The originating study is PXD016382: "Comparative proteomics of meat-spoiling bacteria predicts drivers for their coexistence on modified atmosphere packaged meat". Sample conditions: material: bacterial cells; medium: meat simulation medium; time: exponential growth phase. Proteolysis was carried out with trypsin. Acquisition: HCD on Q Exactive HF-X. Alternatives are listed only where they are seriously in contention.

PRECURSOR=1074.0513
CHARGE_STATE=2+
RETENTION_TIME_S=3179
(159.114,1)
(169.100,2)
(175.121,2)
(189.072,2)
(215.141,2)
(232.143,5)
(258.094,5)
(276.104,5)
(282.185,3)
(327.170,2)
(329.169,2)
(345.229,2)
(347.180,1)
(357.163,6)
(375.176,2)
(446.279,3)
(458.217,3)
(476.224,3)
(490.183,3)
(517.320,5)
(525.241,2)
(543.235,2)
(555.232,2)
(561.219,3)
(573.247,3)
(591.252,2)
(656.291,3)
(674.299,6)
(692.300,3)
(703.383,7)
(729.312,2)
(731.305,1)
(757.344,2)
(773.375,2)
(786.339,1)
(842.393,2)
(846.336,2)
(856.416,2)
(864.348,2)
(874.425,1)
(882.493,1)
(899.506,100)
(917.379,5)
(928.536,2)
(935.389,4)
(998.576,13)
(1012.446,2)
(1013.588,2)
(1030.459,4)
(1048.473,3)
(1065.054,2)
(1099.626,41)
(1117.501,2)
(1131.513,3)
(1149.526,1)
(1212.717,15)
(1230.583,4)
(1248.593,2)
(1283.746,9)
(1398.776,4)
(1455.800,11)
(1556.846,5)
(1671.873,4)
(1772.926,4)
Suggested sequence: GMSVTDTGDAITVPVGEATLGR
Est. probability: 99%
Other contenders: n/a
Chemical formula: C89H151N25O34S | Calculated mass: 2146.0576 Da | Precursor error: +14.2 ppm | Matched intensity: 85% | Bond coverage: 18 of 21 | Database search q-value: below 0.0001 | From protein: ATP synthase subunit beta (atpD, A0A9Q3SXF9) | Taxon: Leuconostoc gasicomitatum | Measured neutral mass: 2146.088 Da
Fragment ions: {"899.506": "y9", "1099.626": "y11", "1212.717": "y12", "998.576": "y10", "1455.800": "y15", "1283.746": "y13", "703.383": "y7", "357.163": "b4-H2O", "232.143": "y2", "1556.846": "y16", "517.320": "y5", "917.379": "b10-H2O", "258.094": "b3-H2O", "276.104": "b3", "1398.776": "y14", "1671.873": "y17", "935.389": "b10", "1230.583": "b13-H2O", "1030.459": "b11-H2O", "1772.926": "y18", "458.217": "b5-H2O", "446.279": "y4", "692.300": "b7", "1131.513": "b12-H2O", "476.224": "b5", "1048.473": "b11", "573.247": "b6-H2O", "189.072": "b2", "175.121": "y1", "864.348": "b9", "345.229": "y3", "591.252": "b6", "375.176": "b4", "846.336": "b9-H2O", "1065.054": "prec-H2O 2+", "215.141": "internal IT", "1248.593": "b13", "347.180": "a4", "1149.526": "b12"}